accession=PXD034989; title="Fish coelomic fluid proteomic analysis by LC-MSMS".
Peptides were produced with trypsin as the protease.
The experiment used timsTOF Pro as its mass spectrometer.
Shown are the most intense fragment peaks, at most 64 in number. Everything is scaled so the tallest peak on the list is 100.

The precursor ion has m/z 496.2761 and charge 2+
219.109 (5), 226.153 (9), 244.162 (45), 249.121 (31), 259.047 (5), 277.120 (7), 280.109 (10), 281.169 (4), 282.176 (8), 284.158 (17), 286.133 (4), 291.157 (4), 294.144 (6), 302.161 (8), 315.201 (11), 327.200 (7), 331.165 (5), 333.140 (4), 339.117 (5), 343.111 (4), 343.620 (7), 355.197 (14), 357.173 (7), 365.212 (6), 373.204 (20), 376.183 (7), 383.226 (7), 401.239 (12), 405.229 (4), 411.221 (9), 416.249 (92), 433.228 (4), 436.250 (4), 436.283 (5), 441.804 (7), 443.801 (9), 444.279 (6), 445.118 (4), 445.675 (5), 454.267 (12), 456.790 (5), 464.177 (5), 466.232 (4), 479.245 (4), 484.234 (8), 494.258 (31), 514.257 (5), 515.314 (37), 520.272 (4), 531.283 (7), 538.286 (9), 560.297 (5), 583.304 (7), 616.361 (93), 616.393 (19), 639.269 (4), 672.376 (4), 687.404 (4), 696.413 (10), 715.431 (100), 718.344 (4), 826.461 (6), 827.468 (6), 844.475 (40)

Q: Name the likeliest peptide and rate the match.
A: FEVTVTAPK - very high

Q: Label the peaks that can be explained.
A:
ion	m/z
y2	244.16
y3	315.20
y4	416.25
y5	515.31
y6	616.36
y7	715.43
y8	844.48
b2	277.12
b3	376.18
y2-H2O	226.15
y8-H2O	826.46
a2	249.12
TVTA internal	373.20
VTVT internal	401.24

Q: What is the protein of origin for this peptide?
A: Alpha-2-macroglobulin-like (LOC113115108, A0A6P6QY51, Carassius auratus), residues 253 to 261 (shared; other genes: 16).

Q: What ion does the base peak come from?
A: The signal at m/z 715.431 corresponds to y7, namely the last 7 residues (VTVTAPK), charge 1+.